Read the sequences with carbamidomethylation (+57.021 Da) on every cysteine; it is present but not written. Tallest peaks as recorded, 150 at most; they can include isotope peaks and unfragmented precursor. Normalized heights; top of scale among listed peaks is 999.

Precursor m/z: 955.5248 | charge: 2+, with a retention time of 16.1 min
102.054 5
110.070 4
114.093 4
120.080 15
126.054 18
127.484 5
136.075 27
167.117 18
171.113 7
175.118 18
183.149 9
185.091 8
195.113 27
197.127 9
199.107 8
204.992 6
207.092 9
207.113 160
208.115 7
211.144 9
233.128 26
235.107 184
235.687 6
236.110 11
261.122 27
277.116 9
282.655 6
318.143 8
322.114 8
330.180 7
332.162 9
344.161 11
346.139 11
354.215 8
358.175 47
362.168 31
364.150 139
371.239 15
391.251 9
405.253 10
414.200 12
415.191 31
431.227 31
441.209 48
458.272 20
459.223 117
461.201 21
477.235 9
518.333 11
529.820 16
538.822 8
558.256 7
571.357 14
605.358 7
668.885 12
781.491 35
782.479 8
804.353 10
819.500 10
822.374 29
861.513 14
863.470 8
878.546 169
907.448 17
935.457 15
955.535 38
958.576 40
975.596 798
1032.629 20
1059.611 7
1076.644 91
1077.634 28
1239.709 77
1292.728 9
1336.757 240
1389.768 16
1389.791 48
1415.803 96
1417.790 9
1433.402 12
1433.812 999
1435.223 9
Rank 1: SFELPPYTPPPILSPVR
Match probability: 99%
Elemental formula: C92H140N20O24 | Calculated mass: 1909.0349 Da | Precursor mass error: +0.1 ppm | Matched intensity: 87% | Backbone bonds with an ion: 13 of 16 | Precursor neutral mass: 1909.035 Da | Stretches of unproven order: S1-F2, P11-I12, P15-V16
Peaks accounted for:
- y_1, 175.12
- y_3, 371.24
- y_4, 458.27
- y_5, 571.36
- y_7, 781.49
- y_8, 878.55
- y_9, 975.60
- y_10, 1076.64
- y_10++, 538.82
- y_11, 1239.71
- y_12, 1336.76
- y_12++, 668.89
- y_13, 1433.81
- b_2, 235.11
- b_3, 364.15
- b_4, 477.24
- b_8, 935.46
- y_3-NH3, 354.22
- y_8-NH3, 861.51
- y_9-NH3, 958.58
- y_10-NH3, 1059.61
- y_10-H2O++, 529.82
- y_13-H2O, 1415.80
- b_3-H2O, 346.14
- b_4-H2O, 459.22
- a_2, 207.11
- int PP-CO, 167.12
- int TP-CO, 171.11
- int LP-CO, 183.15
- int SP, 185.09
- int PP, 195.11
- int PV, 197.13
- int TP, 199.11
- int LP, 211.14
- int PY-CO, 233.13
- int PY, 261.12
- int FE, 277.12
- int PYT-H2O, 344.16
- int PPY, 358.18
- int PYT, 362.17
- int PPPIL, 518.33
- E immonium, 102.05
- F immonium, 120.08
- Y immonium, 136.08
- a_2 13C, 208.12
- b_2 13C, 236.11

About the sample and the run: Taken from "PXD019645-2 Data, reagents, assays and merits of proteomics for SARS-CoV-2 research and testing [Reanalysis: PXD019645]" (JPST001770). For digestion, trypsin was used. Instrument = Orbitrap Fusion Lumos.